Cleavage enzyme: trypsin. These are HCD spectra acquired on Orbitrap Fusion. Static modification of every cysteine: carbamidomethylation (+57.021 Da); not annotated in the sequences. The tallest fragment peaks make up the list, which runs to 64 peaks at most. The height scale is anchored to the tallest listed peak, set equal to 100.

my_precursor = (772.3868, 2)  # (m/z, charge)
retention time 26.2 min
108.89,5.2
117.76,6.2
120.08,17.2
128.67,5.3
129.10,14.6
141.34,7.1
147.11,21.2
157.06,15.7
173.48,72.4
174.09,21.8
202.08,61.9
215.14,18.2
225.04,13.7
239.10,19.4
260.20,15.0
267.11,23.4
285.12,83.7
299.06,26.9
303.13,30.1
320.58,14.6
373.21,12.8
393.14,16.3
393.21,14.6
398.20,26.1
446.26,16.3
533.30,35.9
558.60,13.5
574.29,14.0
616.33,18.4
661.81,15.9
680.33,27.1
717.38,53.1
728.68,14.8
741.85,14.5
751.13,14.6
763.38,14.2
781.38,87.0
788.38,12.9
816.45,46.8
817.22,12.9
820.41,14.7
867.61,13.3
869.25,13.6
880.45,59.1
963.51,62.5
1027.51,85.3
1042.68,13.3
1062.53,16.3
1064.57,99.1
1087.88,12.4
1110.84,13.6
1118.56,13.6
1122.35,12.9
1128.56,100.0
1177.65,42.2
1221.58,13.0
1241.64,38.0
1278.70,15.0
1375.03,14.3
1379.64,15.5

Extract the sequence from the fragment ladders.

Neutral precursor mass: 1542.759 Da, from m/z 772.3868 at charge 2+.

The y series is read from the C-terminus and starts from water plus a proton (19.018):
y1 147.11: +128.09 = K
y2 260.20: +113.09 = L/I
y? 446.26: +186.06 = a gap consistent with W, or A + D, or E + G
y? 533.30: +87.04 = S
y? 680.33: +147.03 = M(+15.99)
y? 781.38: +101.05 = T
y? 880.45: +99.07 = V
y? 1027.51: +147.06 = F
y? 1128.56: +101.05 = T
y? 1241.64: +113.08 = L/I
From: last y ion; to: whole peptide (MH+); difference: 302.13 = an unassigned stretch

With a proton (1.007) as the starting point, the b ladder from the N-terminus reads:
b2 202.08: +201.07 = a gap consistent with N + S
b3 303.13: +101.05 = T

What the steps support is [201.07]TLTFVTM(+15.99)S[186.06]LK; they leave the rest open. Leu and Ile weigh the same, so both are written L.

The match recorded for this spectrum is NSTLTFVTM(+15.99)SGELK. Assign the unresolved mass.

NS accounts for the 201.07 gap (calc. 201.075).
GE accounts for the 186.06 gap (calc. 186.064).
The peptide's calculated mass is 1542.760 Da.

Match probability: 0.99
Fragment ions:
* 147.11 = y(1)
* 260.20 = y(2)
* 446.26 = y(4)
* 533.30 = y(5)
* 680.33 = y(6)
* 781.38 = y(7)
* 880.45 = y(8)
* 1027.51 = y(9)
* 1128.56 = y(10)
* 1241.64 = y(11)
* 202.08 = b(2)
* 303.13 = b(3)
* 129.10 = y(1)-H2O
* 616.33 = y(6)-CH4SO
* 717.38 = y(7)-CH4SO
* 963.51 = y(9)-CH4SO
* 1064.57 = y(10)-CH4SO
* 1177.65 = y(11)-CH4SO
* 285.12 = b(3)-H2O
* 398.20 = b(4)-H2O
* 1379.64 = b(13)-H2O
* 174.09 = a(2)
* 763.38 = precursor-H2O 2+
* 215.14 = TL internal
* 120.08 = imm(F)